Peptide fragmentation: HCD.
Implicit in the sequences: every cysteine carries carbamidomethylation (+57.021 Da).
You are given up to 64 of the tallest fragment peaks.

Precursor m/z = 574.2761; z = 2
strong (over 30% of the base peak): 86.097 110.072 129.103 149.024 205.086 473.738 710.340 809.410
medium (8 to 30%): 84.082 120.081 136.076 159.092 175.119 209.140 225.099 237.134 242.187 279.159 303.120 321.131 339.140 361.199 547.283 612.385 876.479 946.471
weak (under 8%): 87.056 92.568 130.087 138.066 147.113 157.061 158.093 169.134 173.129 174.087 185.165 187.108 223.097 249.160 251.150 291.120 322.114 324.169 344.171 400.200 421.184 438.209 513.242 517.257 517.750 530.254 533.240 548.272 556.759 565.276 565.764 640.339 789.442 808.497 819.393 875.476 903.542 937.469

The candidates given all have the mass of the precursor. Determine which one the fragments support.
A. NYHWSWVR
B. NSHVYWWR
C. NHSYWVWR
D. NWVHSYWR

B fits best.

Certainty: 0.99
Assigned peaks:
mz,ion
710.340,y4
110.072,Imm-H
809.410,y5
473.738,y6 2+
339.140,b3
175.119,y1
209.140,internal HV-CO
237.134,internal HV
321.131,b3-H2O
547.283,y3
946.471,y6
225.099,internal SH
361.199,y2
159.092,Imm-W
136.076,Imm-Y
174.087,a2
438.209,b4
322.114,b3-NH3
517.257,y7 2+
87.056,a1
565.764,p-NH3 2+
344.171,y2-NH3
324.169,internal SHV
530.254,y3-NH3
158.093,y1-NH3
421.184,b4-NH3
400.200,internal HVY
565.276,p-H2O 2+